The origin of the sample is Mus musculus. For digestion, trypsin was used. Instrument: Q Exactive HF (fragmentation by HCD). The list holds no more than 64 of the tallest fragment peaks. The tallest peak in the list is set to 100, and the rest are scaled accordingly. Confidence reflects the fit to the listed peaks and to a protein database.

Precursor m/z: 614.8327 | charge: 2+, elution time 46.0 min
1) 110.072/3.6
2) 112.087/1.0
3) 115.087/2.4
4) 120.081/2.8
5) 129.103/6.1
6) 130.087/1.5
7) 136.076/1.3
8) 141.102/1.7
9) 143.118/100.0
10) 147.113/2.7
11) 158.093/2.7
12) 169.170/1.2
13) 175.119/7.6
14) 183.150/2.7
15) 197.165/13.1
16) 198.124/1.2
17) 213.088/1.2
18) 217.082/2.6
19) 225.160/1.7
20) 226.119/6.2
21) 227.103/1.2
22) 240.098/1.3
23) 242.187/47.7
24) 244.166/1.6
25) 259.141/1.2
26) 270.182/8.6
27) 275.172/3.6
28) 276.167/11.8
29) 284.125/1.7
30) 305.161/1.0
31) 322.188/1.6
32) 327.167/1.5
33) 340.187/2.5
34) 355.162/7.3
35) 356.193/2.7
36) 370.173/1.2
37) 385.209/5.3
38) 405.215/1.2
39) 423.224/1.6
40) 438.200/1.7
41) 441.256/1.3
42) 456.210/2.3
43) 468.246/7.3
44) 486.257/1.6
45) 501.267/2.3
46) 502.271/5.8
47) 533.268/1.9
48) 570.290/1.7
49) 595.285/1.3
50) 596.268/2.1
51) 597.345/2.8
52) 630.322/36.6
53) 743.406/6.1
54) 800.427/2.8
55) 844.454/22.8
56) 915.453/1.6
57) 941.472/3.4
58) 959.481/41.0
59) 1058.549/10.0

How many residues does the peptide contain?
Residue count: 10.

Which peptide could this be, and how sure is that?
(cam)-LVDTLPQETR (probable)

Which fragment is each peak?
112.087 = imm. R-NH3; 143.118 = a1; 158.093 = y1-NH3; 175.119 = y1; 198.124 = internal PQ-CO; 217.082 = internal DT; 226.119 = internal PQ; 242.187 = a2; 259.141 = y2-NH3; 270.182 = b2; 276.167 = y2; 355.162 = internal PQE; 385.209 = b3; 456.210 = internal PQET; 468.246 = b4-H2O; 486.257 = b4; 533.268 = y4; 630.322 = y5; 743.406 = y6; 844.454 = y7; 941.472 = y8-H2O; 959.481 = y8; 1058.549 = y9